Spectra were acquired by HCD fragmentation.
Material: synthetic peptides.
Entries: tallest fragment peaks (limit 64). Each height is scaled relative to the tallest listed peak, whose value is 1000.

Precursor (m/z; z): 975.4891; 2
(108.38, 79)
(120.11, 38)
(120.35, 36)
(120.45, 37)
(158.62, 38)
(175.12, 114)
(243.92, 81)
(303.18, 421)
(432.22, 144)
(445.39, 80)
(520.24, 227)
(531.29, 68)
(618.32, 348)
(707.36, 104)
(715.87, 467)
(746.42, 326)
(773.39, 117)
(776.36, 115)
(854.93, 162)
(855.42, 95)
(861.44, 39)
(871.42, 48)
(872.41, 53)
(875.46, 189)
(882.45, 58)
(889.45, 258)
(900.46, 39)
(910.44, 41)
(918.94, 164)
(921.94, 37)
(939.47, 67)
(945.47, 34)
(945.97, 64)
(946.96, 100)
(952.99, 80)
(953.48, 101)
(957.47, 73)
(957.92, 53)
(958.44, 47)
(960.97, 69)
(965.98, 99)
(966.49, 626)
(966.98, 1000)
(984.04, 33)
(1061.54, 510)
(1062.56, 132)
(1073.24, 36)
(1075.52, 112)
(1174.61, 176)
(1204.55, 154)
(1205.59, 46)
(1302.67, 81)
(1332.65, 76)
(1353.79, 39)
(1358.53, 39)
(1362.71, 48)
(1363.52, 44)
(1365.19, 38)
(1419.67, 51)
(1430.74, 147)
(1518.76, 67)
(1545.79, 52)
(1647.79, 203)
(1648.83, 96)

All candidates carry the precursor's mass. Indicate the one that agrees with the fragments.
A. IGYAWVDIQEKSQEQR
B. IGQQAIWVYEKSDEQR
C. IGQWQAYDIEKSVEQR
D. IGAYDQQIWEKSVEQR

(D)

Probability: 0.99
Interpreted peaks: y1 175.12, y2 303.18, y3 432.22, b5 520.24, y4 531.29, y5 618.32, y11-NH3²⁺ 707.36, y11²⁺ 715.87, y6 746.42, y12²⁺ 773.39, b7 776.36, y13²⁺ 854.93, a8 861.44, b8-H2O 871.42, b8-NH3 872.41, y7 875.46, b8 889.45, y15-NH3²⁺ 910.44, y15²⁺ 918.94, precursor-H2O²⁺ 966.49, precursor-NH3²⁺ 966.98, y8 1061.54, b9 1075.52, y9 1174.61, b10 1204.55, y10 1302.67, b11 1332.65, b12 1419.67, y11 1430.74, b13 1518.76, y12 1545.79, b14 1647.79